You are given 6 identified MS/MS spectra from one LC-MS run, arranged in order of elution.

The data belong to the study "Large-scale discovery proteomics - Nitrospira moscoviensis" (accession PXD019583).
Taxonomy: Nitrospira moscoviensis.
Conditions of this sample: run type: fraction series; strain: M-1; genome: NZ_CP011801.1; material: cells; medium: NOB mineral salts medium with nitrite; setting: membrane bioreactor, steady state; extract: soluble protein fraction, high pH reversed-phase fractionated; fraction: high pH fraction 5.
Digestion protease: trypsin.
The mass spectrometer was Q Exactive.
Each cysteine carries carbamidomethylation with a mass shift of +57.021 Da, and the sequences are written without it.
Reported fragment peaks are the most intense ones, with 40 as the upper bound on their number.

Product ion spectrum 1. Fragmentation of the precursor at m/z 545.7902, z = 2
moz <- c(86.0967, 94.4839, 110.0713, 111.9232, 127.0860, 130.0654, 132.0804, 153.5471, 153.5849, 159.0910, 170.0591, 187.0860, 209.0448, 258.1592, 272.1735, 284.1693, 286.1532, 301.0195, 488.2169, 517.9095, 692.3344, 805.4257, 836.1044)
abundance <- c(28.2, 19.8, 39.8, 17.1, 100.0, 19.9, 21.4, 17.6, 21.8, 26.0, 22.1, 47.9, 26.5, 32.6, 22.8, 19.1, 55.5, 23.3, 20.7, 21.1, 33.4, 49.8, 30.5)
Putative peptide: VWLAEAHHK
Assignment confidence: highly likely
Assignments: [(286.1532, "b2+"), (805.4257, "y7+"), (110.0713, "imm(H)"), (692.3344, "y6+"), (258.1592, "a2+"), (86.0967, "imm(L/I)"), (159.0910, "imm(W)"), (284.1693, "y2+")]

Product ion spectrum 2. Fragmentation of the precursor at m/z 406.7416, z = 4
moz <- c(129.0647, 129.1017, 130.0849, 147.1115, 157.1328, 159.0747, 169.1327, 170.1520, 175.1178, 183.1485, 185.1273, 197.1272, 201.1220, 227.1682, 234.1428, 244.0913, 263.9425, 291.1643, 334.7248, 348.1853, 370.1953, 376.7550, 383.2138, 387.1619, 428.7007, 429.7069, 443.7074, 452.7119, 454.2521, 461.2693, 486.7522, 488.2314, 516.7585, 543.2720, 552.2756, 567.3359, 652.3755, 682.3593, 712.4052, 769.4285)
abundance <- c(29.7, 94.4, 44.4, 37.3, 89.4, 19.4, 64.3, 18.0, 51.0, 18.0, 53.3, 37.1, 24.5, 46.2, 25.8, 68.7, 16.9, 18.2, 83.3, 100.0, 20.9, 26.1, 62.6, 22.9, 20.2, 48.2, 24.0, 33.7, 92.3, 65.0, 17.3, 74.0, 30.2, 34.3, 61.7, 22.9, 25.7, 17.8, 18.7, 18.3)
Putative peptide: RLQEGKPVVGVLGGSK
Assignment confidence: highly likely
Assignments: [(348.1853, "y4+"), (129.1017, "y1-H2O+"), (461.2693, "y5+"), (130.0849, "y1-NH3+"), (147.1115, "y1+"), (234.1428, "y2+"), (712.4052, "b6+"), (291.1643, "y3+")]

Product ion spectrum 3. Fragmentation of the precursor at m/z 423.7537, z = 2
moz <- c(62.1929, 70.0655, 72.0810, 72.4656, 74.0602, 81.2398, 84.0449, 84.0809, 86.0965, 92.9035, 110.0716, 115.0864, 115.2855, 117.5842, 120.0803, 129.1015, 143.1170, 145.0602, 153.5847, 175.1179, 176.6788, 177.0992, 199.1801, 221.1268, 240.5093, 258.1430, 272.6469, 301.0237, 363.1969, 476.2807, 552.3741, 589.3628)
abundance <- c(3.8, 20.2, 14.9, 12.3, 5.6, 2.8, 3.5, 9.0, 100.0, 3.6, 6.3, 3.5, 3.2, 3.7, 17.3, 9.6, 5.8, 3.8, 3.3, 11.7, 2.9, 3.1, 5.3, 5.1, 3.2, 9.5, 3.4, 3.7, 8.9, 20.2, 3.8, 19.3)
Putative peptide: SGLLLTSR
Assignment confidence: almost certain
Assignments: [(86.0965, "imm(L/I)"), (476.2807, "y4+"), (589.3628, "y5+"), (175.1179, "y1+"), (258.1430, "b3+"), (363.1969, "y3+"), (74.0602, "imm(T)"), (145.0602, "b2+")]

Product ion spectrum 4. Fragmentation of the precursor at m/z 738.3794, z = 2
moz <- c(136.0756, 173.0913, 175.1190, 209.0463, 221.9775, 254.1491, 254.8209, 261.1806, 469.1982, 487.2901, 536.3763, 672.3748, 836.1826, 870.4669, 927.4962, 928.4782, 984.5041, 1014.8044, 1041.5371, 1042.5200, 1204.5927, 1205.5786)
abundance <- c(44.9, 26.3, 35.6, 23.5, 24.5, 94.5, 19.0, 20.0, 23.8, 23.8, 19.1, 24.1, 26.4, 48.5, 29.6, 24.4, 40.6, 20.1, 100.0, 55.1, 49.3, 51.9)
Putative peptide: ATVYGGGPTGQAGALR
Assignment confidence: almost certain
Assignments: [(1041.5371, "y12+"), (254.1491, "b3-H2O+"), (1204.5927, "y13+"), (870.4669, "y9+"), (136.0756, "imm(Y)"), (984.5041, "y11+"), (175.1190, "y1+"), (927.4962, "y10+"), (173.0913, "b2+"), (672.3748, "y7+"), (487.2901, "y5+")]

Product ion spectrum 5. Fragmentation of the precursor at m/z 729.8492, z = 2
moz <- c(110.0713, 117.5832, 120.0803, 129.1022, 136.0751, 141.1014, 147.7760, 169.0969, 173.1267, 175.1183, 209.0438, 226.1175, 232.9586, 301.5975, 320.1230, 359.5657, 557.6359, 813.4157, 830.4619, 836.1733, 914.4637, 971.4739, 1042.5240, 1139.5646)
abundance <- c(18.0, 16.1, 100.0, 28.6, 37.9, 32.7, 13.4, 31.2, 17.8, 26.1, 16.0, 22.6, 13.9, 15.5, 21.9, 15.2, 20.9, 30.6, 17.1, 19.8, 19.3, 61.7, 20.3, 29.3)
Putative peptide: FGDPAGTGFVTYAR
Assignment confidence: highly likely
Assignments: [(120.0803, "imm(F)"), (971.4739, "y9+"), (136.0751, "imm(Y)"), (141.1014, "int PA-CO"), (169.0969, "int PA"), (813.4157, "y7+"), (1139.5646, "y11+"), (175.1183, "y1+"), (226.1175, "int PAG"), (320.1230, "b3+"), (1042.5240, "y10+"), (914.4637, "y8+")]

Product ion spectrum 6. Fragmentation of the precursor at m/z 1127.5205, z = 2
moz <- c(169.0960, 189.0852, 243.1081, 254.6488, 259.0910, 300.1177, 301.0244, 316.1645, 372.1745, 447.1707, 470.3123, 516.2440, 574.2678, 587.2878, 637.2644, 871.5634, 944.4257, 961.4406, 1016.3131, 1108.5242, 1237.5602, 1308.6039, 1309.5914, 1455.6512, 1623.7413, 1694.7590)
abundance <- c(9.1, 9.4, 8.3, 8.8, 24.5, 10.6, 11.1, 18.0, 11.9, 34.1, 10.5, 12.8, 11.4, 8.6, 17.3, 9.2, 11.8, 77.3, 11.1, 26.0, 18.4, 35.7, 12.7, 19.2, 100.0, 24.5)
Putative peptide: STEEIAPAFAEFPGAVSNTCR
Assignment confidence: highly likely
Assignments: [(1623.7413, "y15+"), (961.4406, "y9+"), (1308.6039, "y12+"), (447.1707, "b4+"), (1108.5242, "y10+"), (259.0910, "int EE"), (1694.7590, "y16+"), (1455.6512, "y13+"), (1237.5602, "y11+"), (316.1645, "int PAF"), (637.2644, "y5+"), (516.2440, "int PAFAE"), (372.1745, "int EEI"), (944.4257, "y9-NH3+"), (300.1177, "b3-H2O+"), (189.0852, "b2+"), (169.0960, "int AP")]